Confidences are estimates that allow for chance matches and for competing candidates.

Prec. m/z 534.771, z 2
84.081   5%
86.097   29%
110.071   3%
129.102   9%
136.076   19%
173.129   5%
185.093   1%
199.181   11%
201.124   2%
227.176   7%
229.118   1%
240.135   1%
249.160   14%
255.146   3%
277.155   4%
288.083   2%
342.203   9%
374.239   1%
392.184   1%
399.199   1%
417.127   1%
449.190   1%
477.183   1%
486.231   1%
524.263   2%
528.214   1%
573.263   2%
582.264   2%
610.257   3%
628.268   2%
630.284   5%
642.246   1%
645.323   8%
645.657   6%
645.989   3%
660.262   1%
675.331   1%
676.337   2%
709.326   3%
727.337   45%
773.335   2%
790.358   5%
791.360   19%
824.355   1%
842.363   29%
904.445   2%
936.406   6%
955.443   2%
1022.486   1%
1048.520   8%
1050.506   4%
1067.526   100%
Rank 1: ILDPGSSGSHV
Certainty: near certain, 99%
Chemical formula: C45H73N13O17
Monoisotopic mass: 1067.5247 Da
Explained intensity: 38%
Organism: Homo sapiens
Measured neutral mass: 1067.527 Da
Annotated peaks: {"86.10": "imm L/I", "110.07": "imm H", "199.18": "a2", "227.18": "b2", "255.15": "y2", "342.20": "b3", "399.20": "y4", "486.23": "y5", "573.26": "y6", "630.28": "y7", "709.33": "y8-H2O", "727.34": "y8", "824.36": "y9-H2O", "842.36": "y9", "955.44": "y10"}
Apparently also in the isolation window: YIDGDEKNL (2+, m/z 533.76): b2 277.16, y3 374.24, b3 392.18, y6 675.33, y7 790.36

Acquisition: Sample source (organism): Homo sapiens. Sample conditions: run type: fraction series; strain: SK-N-MC expressing HLA-A*02:01; material: cells; health: Ewing sarcoma; treatment: untreated; extract: HLA class I peptides (bb7.2 immunoprecipitation); fraction: 2. The analysis was done without digesting the sample with a protease. Measured on Orbitrap Fusion.